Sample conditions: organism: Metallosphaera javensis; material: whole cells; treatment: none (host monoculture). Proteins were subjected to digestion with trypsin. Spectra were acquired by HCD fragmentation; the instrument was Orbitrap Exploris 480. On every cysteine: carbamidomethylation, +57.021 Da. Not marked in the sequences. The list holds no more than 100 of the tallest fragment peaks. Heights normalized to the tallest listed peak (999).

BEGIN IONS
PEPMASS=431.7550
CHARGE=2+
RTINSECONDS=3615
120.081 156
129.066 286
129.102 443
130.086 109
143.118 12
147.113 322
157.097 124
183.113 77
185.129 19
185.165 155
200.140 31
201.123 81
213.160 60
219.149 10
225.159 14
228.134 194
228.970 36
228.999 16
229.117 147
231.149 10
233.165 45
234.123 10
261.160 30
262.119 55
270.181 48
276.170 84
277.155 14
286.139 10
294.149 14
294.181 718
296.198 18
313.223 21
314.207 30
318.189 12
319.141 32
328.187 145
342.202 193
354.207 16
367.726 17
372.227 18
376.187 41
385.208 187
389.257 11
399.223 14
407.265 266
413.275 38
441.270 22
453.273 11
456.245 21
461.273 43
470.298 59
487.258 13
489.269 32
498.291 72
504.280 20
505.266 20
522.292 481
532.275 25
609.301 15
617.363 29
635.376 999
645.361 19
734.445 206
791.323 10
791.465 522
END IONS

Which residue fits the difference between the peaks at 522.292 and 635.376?
It works out to 113.084, which fits leucine or isoleucine (L/I) (residue mass 113.084).

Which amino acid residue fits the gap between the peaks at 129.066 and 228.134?
Spacing 99.068 -> valine (V), residue mass 99.068.

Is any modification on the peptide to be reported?
None to report.

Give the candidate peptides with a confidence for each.
AGVLDIFK (99%)

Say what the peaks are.
y1 147.113
y2 294.181
y3 407.265
y4 522.292
y5 635.376
y5++ 318.189
y6 734.445
y6++ 367.726
y7 791.465
b2 129.066
b3 228.134
b5 456.245
y1-H2O 129.102
y1-NH3 130.086
y2-H2O 276.170
y2-NH3 277.155
y3-H2O 389.257
y4-H2O 504.280
y4-NH3 505.266
y5-H2O 617.363
a3 200.140
internal GV 157.097
internal VL-CO 185.165
internal LD-CO 201.123
internal VL 213.160
internal LD 229.117
internal IF-CO 233.165
internal IF 261.160
internal GVL 270.181
internal VLD 328.187
internal LDI 342.202
internal DIF 376.187
internal GVLD 385.208
internal VLDI 441.270
internal LDIF 489.269
immonium F 120.081

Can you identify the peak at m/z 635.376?
Peak m/z 635.376 -> y5: the last 5 residues (LDIFK), charge 1+.